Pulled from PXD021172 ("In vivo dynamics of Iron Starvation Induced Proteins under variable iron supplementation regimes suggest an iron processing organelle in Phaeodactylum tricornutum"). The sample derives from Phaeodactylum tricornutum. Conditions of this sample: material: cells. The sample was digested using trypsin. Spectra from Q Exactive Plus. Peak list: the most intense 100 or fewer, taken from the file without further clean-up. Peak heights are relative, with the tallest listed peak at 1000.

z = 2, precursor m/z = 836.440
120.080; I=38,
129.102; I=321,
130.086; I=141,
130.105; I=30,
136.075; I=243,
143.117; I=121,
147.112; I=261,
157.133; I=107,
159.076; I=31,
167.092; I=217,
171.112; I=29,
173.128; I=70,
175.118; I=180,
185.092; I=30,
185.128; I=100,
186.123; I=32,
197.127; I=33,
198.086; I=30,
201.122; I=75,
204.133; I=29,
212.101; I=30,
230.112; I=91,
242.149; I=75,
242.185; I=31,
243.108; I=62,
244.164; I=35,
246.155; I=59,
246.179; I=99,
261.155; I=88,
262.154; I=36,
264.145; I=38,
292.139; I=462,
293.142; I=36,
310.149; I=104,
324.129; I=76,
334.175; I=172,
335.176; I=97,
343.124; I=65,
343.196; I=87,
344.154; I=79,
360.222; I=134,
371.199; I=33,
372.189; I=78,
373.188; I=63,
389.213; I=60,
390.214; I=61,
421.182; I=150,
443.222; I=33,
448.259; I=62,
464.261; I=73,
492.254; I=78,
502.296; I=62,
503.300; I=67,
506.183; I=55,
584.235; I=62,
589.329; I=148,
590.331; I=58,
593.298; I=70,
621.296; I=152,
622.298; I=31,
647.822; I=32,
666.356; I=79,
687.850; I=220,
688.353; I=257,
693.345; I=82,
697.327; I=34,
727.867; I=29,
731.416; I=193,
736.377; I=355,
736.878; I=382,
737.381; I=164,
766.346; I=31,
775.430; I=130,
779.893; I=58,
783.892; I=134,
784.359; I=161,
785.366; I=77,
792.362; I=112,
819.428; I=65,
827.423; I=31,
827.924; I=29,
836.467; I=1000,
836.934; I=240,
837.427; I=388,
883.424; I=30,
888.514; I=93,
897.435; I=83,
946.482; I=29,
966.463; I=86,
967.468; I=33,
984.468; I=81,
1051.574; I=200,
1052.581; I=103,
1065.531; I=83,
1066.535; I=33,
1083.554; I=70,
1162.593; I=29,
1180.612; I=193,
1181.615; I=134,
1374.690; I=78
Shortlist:
#1 ISPH[+57.0215]EYLSVTQNVK	0.90
Modified residues: carbamidomethylation on H4
Elemental formula: C74H118N20O24
Calculated monoisotopic mass: 1670.8628 Da
Matched intensity: 51%
Cleavages seen: 12 of 13
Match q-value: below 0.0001
Protein: Uncharacterized protein (PTTT1_LOCUS32895, A0A8J9X8U2)
Location: 117-130
Neutral mass: 1670.865 Da
Fragment annotation: y1-H2O (129.102) | y1-NH3 (130.086) | y1-H2O 13C (130.105) | Imm-Y (136.075) | y1 (147.112) | a2 (173.128) | b2 (201.122) | y2 (246.179) | y3-NH3 (343.196) | int(TQN) (344.154) | y3 (360.222) | int(PH[+57.0215]E) (421.182) | int(VTQN) (443.222) | a4 (464.261) | b4 (492.254) | y5 (589.329) | y5 13C (590.331) | a5 (593.298) | b5 (621.296) | b5 13C (622.298) | b11-H2O 2+ (647.822) | y11 2+ (687.850) | y11 2+ 13C (688.353) | int(PH[+57.0215]EYL) (697.327) | y12-NH3 2+ (727.867) | y12 2+ (736.377) | y12 2+ 13C (736.878) | y12 2+ 13C2 (737.381) | b6-H2O (766.346) | y7 (775.430) | y13 2+ (779.893) | b6 (784.359) | b6 13C (785.366) | precursor-H2O 2+ (827.423) | precursor-H2O 2+ 13C (827.924) | y8 (888.514) | b7 (897.435) | b8-H2O (966.463) | b8-H2O 13C (967.468) | b8 (984.468) | y9 (1051.574) | y9 13C (1052.581) | b9-H2O (1065.531) | b9-H2O 13C (1066.535) | b9 (1083.554) | y10-H2O (1162.593) | y10 (1180.612) | y10 13C (1181.615) | y11 (1374.690)